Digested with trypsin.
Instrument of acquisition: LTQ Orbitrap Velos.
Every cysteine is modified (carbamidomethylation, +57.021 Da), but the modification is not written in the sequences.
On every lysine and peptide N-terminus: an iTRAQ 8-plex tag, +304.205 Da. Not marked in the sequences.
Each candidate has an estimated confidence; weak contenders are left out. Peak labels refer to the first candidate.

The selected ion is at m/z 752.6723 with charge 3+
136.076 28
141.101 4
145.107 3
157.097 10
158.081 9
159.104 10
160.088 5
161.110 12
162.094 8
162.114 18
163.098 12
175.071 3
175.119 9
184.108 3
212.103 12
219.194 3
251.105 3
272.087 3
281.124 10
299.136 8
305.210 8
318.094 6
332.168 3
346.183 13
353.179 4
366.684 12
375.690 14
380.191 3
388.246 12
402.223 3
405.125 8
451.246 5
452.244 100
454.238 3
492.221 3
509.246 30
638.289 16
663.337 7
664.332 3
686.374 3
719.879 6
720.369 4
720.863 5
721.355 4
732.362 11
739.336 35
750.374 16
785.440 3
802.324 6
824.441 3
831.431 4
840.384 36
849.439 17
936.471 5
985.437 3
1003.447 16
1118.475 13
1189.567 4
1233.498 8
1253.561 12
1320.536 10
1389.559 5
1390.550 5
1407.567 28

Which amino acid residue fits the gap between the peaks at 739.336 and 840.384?
A difference of 101.048 is observed; it matches threonine (T), residue mass 101.048.

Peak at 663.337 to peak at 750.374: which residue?
Difference 87.037, in line with serine (S) (residue mass 87.032).

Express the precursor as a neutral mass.
The neutral mass is 2254.995 Da, from (m/z − 1.00728) × 3.

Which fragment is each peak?
175.12 [y1 +R]; 346.18 [y3 +GN]; 509.25 [y4 +Y]; 638.29 [y5 +E]; 739.34 [y6 +T]; 840.38 [y7 +T]; 1003.45 [y8 +Y]; 1118.48 [y9 +D]; 1233.50 [y10 +D]; 1320.54 [y11 +S]; 1407.57 [y12 +S]; 452.24 [b1 +M(ox)]; 663.34 [b3 +PN]; 750.37 [b4 +S]; 849.44 [b5 +V]; 936.47 [b6 +S]; 1253.56 [b9 +SDD]; 492.22 [y4-NH3]; 985.44 [y8-H2O]; 1389.56 [y12-H2O]; 1390.55 [y12-NH3]; 686.37 [b4-CH4SO]; 732.36 [b4-H2O]; 785.44 [b5-CH4SO]; 831.43 [b5-H2O]; 1189.57 [b9-CH4SO]; 175.07 [SS internal]; 184.11 [PN-CO internal]; 212.10 [PN internal]; 281.12 [PNS-H2O internal]; 299.14 [PNS internal]; 318.09 [SDD internal]; 405.13 [SSDD internal]; 136.08 [immonium Y]; 305.21 [intact tag]

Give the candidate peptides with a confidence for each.
M(ox)PNSVSSDDYTTEYGNR
Match probability: 0.99

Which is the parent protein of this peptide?
adenine phosphoribosyltransferase (PHATRDRAFT_6834, B7G7K1), residues 75 to 91.